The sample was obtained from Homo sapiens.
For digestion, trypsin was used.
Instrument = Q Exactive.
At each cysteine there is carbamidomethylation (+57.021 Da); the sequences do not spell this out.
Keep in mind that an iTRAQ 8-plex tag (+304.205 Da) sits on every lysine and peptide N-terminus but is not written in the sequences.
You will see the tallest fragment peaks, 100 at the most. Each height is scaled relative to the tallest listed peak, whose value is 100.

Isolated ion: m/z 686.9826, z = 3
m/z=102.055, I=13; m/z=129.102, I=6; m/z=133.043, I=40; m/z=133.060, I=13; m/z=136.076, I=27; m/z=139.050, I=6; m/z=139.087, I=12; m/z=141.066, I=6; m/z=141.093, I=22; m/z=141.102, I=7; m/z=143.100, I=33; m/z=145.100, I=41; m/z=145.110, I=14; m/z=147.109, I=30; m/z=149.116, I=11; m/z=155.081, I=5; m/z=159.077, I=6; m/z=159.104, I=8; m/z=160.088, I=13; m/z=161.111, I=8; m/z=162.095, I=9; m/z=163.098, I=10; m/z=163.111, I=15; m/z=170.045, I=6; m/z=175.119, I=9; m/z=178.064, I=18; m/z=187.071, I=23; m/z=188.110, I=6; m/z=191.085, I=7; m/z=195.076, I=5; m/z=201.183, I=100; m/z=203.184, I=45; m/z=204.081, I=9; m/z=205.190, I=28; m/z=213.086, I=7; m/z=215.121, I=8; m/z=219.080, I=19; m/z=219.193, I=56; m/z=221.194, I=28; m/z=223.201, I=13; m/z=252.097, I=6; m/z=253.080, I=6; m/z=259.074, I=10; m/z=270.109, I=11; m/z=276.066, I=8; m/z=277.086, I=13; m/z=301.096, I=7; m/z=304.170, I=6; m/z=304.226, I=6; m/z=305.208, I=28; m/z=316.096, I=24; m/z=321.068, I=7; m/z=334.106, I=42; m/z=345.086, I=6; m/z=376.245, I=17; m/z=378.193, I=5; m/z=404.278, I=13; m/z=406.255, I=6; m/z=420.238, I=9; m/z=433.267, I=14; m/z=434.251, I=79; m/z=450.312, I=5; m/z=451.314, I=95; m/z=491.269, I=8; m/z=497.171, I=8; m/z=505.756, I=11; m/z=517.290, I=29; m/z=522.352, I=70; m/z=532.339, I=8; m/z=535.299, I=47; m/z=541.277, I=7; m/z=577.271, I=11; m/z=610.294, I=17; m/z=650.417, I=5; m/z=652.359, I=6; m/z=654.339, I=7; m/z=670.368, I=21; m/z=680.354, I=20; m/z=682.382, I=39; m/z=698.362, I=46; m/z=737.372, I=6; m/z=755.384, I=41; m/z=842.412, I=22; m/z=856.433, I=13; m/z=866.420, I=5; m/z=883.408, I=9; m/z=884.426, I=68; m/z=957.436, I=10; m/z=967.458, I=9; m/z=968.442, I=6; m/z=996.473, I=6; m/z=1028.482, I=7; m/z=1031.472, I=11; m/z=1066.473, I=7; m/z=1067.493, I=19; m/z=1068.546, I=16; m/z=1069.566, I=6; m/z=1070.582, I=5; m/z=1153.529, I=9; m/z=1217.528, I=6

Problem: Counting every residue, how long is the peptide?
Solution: Length: 12 residues.

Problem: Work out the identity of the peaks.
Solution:
451.314 y1 +K
522.352 y2 +A
682.382 y3 +C
842.412 y4 +C
957.436 y5 +D
1028.482 y6 +A
434.251 b1 +E
535.299 b2 +T
698.362 b3 +Y
755.384 b4 +G
884.426 b5 +E
1217.528 b8 +M[+15.9949]AD
517.290 b2-H2O
680.354 b3-H2O
737.372 b4-H2O
866.420 b5-H2O
967.458 b6-CH4SO
1153.529 b8-CH4SO
406.255 a1
670.368 a3
856.433 a5
316.096 internal GEM[+15.9949]-H2O
334.106 internal GEM[+15.9949]
102.055 imm(E)
133.043 imm(C(cam))
136.076 imm(Y)
305.208 tag ion

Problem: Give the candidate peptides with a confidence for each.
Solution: ETYGEM[+15.9949]ADCCAK
Est. probability: 0.99
Also possible: none

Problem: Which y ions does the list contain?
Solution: y1, y2, y3, y4, y5 and y6.

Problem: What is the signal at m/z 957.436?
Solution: For m/z 957.436, the assignment is y5: the last 5 residues (DCCAK), charge 1+.